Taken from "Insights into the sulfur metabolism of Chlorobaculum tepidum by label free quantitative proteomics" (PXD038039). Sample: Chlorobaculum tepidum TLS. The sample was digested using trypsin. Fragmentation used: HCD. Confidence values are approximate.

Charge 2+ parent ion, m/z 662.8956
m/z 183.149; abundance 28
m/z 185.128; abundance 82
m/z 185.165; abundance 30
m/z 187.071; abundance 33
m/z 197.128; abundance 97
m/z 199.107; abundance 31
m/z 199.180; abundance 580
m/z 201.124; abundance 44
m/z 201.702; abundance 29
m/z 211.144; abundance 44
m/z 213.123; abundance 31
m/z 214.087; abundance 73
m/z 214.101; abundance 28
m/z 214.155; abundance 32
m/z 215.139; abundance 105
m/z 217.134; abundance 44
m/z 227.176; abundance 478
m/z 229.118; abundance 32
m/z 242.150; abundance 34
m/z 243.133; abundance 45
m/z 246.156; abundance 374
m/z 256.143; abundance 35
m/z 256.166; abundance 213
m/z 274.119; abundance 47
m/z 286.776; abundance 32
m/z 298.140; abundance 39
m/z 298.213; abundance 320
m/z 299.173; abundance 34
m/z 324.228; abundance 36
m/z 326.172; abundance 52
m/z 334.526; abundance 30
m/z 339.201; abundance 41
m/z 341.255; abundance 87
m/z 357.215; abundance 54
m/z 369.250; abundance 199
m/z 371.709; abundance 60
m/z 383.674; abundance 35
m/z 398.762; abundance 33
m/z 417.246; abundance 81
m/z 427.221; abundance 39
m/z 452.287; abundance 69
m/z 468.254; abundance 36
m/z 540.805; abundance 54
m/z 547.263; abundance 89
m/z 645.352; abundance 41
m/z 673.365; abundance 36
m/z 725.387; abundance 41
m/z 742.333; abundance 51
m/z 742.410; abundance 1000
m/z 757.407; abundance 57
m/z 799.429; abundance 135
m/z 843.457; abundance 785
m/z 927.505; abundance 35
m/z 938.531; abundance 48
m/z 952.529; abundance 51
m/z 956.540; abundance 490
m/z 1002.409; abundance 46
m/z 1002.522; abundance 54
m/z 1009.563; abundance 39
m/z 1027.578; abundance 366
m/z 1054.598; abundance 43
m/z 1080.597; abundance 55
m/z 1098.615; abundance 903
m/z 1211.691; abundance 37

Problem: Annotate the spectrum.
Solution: 417.25 is y3; 645.35 is y5; 742.41 is y6; 371.71 is y6^2; 843.46 is y7; 956.54 is y8; 1027.58 is y9; 1098.62 is y10; 1211.69 is y11; 227.18 is b2; 298.21 is b3; 369.25 is b4; 725.39 is y6-NH3; 938.53 is y8-H2O; 1009.56 is y9-H2O; 1080.60 is y10-H2O; 540.81 is y10-H2O^2; 199.18 is a2; 341.26 is a4; 185.13 is int(LA); 197.13 is int(PV); 199.11 is int(TP); 201.12 is int(VE-CO); 215.14 is int(LT); 229.12 is int(VE); 243.13 is int(EL); 256.17 is int(LAA); 326.17 is int(PVE); 357.22 is int(AALT); 427.22 is int(TPVE)

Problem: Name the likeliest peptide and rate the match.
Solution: LLAALTPVELER
Assignment confidence: very strong, 99%

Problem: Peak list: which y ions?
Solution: y3, y5, y6, y7, y8, y9, y10 and y11.

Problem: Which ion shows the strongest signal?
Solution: m/z 742.410 = y6; the last 6 residues (PVELER), charge 1+.